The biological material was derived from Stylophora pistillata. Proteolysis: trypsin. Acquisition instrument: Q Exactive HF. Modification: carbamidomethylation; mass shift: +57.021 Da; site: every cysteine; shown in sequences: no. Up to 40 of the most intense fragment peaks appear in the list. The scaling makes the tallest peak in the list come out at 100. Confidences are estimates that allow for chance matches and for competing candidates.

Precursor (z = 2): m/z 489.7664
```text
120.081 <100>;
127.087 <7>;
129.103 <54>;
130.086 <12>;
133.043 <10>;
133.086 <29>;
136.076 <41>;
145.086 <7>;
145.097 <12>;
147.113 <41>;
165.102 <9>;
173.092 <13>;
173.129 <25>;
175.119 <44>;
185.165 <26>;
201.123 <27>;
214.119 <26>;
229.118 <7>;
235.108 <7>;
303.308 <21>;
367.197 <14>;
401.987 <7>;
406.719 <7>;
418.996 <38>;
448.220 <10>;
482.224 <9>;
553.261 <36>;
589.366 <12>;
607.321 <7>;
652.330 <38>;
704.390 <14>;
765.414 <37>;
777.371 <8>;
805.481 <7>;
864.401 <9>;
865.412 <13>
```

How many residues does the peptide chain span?
It contains 10 residues.

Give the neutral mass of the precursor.
M = (m/z − 1.00728) × 2 = 977.518 Da.

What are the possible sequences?
- GGVLVAN[Deamidated]GYK	99%

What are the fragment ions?
129.103 (y1-H2O) | 130.086 (y1-NH3) | 136.076 (immonium Y) | 147.113 (y1) | 214.119 (b3) | 367.197 (y3) | 482.224 (y4) | 553.261 (y5) | 652.330 (y6) | 765.414 (y7)